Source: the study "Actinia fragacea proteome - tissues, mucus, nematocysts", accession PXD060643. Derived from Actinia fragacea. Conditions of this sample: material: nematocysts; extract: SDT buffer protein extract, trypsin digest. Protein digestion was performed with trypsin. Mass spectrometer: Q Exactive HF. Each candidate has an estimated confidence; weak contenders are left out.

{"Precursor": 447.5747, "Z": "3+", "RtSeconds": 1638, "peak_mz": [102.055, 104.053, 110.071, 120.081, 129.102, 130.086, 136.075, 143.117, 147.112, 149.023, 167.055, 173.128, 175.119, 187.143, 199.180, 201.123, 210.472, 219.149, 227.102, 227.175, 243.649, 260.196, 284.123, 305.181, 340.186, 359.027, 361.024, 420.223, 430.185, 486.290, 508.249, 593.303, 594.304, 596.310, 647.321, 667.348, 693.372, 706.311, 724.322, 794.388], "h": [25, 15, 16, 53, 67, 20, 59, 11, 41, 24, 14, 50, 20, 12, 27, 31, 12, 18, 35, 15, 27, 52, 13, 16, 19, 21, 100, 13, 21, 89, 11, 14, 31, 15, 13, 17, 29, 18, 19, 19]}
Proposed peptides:
1) ENKPGESLPELK | probable
Modified residues: none | Formula: C58H97N15O21 | Theoretical neutral mass: 1339.6983 Da | Source protein: Succinate dehydrogenase [ubiquinone] flavoprotein subunit, mitochondrial (LOC116293155, A0A6P8HUS3) | Observed mass: 1339.702 Da | Order not shown by the fragments: E1-L8, P9-E10
Explained peaks:
m/z 102.055: a1
m/z 129.102: y1-H2O
m/z 130.086: y1-NH3
m/z 147.112: y1
m/z 243.649: y4(2+)
m/z 260.196: y2
m/z 284.123: internal PGE
m/z 340.186: internal LPE
m/z 486.290: y4
m/z 508.249: b5-H2O
m/z 724.322: b7-H2O